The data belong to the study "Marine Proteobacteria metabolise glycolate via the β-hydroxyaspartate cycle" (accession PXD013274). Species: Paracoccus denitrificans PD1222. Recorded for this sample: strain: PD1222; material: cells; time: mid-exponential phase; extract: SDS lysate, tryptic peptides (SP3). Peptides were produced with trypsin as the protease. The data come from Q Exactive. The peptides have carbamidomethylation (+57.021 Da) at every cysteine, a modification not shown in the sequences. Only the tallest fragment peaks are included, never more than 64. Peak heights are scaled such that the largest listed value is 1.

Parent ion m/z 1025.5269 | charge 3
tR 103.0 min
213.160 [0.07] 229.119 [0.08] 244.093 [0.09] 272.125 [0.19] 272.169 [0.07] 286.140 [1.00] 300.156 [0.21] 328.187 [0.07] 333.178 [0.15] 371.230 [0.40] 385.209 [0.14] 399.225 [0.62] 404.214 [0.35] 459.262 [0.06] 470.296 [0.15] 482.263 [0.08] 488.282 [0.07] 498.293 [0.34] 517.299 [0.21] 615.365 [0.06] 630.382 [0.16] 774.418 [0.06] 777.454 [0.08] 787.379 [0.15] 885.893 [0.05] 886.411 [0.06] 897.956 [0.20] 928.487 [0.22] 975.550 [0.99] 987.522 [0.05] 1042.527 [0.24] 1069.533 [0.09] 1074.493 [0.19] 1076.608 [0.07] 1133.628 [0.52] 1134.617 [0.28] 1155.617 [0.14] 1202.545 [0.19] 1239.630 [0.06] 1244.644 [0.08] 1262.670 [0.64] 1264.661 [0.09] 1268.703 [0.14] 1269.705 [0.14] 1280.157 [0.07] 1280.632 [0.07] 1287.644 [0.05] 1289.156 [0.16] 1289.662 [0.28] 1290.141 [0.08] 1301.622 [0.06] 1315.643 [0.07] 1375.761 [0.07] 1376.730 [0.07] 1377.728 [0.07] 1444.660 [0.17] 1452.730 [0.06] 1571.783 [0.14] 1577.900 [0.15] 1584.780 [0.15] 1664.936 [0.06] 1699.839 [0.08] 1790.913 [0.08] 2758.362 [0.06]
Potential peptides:
1. VADLVTTFQTHATADQIEGTPTFIIAGEK 99%
Elemental formula: C137H216N34O46
Intensity explained: 67%
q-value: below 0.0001
Source protein: DSBA oxidoreductase (Pden_2095, A1B3U3)
Residues: 171-199
Taxon: Paracoccus denitrificans
Observed mass: 3073.559 Da
Residues the ladder does not order: V1-A2, T6-A12, T13-D15, P21-T22, G27-K29
Fragment annotation: 333.178: y(3) | 404.214: y(4) | 517.299: y(5) | 630.382: y(6) | 777.454: y(7) | 975.550: y(9) | 488.282: y(9)^2+ | 1076.608: y(10) | 1133.628: y(11) | 1262.670: y(12) | 1375.761: y(13) | 1790.913: y(17) | 1289.156: y(24)^2+ | 1452.730: y(27)^2+ | 286.140: b(3) | 399.225: b(4) | 498.293: b(5) | 1571.783: b(15) | 1699.839: b(16) | 1244.644: y(12)-H2O | 1280.157: y(24)-H2O^2+ | 1280.632: y(24)-NH3^2+ | 897.956: b(17)-H2O^2+ | 371.230: a(4) | 470.296: a(5) | 213.160: internal-LV | 229.119: internal-DL | 244.093: internal-DQ | 300.156: internal-ADL | 328.187: internal-DLV | 459.262: internal-PTFI | 1289.662: y(24)^2+ iso1